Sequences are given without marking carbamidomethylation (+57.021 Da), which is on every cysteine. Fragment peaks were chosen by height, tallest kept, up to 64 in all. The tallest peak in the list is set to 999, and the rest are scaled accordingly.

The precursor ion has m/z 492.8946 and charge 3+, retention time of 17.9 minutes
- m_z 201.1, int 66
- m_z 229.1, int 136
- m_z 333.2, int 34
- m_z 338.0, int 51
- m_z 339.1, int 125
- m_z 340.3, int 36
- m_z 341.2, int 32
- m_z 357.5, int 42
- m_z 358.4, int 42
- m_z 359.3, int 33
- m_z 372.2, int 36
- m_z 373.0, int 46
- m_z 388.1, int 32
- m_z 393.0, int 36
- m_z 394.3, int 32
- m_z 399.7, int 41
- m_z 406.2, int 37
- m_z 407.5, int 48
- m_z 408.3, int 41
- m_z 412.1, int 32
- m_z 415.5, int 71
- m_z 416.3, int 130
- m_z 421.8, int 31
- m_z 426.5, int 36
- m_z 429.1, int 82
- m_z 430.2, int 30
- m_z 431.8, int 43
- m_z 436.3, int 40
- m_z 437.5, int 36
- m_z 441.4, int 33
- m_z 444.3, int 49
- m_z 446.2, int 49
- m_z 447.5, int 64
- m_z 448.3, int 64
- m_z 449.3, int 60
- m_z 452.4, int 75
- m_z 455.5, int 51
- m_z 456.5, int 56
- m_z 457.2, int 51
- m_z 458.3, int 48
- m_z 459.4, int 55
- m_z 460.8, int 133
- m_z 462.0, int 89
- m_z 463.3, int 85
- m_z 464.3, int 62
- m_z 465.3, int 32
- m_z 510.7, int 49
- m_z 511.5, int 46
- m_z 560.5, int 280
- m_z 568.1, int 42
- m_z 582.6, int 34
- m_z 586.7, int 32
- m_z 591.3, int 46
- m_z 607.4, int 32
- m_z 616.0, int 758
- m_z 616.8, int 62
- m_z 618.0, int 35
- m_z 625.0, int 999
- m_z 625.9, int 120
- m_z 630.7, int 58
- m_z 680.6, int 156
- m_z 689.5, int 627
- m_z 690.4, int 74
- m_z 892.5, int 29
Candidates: {"VEEVKDDAEEGEK": "99%"}
Elemental formula: C60H97N15O28 | Monoisotopic mass: 1475.6627 Da | Precursor error: -0.5 ppm | Bond coverage: 7 of 12 | Observed mass: 1475.662 Da
Assignments:
mz,ion
333.2,y3
462.0,y4
591.3,y5
560.5,y10++
625.0,y11++
689.5,y12++
229.1,b2
457.2,b4
616.0,y11-H2O++
201.1,a2
680.6,y12-H2O++ or y12-NH3++

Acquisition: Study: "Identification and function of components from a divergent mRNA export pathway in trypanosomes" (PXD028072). The sample was sourced from Trypanosoma cruzi Dm28c. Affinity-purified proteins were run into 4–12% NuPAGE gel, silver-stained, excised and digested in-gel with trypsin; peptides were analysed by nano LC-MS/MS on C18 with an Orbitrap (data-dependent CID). Proteolysis was carried out with trypsin. Run on LTQ Orbitrap XL ETD. MS2 resolution: low (0.5 m/z tolerance).